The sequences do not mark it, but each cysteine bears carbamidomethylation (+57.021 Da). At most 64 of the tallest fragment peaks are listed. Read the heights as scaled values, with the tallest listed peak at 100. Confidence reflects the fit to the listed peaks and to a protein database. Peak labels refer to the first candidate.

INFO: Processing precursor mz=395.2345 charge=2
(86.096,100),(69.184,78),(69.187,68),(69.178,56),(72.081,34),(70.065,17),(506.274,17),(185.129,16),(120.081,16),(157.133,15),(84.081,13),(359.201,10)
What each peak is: y3 +PSR at 359.20; y4 +F at 506.27; b2 +IA at 185.13; a2 at 157.13; P immonium at 70.07; V immonium at 72.08; L/I immonium at 86.10; F immonium at 120.08
Candidate peptides:
- IAVFPSR (prob. 0.98)
Calculated monoisotopic mass: 788.4545 Da | Error: -0.0 ppm | Bond coverage: 3 of 6 | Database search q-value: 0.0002 | Organism: Caenorhabditis elegans | Residues the ladder does not order: I1-A2, P5-R7

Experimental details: In terms of species, the sample is from Caenorhabditis elegans. Young adult worms sonicated in PTS buffer; biotinylated proteins enriched on streptavidin agarose; reduced, alkylated, trypsin digested, detergent removed, C18 desalted. Recorded for this sample: material: whole animals, neuronal proteins labelled by TurboID; genotype: pkc-1(nj3) loss of function; pan-neuronal TurboID; time: young adult; extract: streptavidin-enriched proteins, total peptides. Proteolysis was carried out with trypsin. Acquisition details: instrument Q Exactive HF, fragmentation HCD.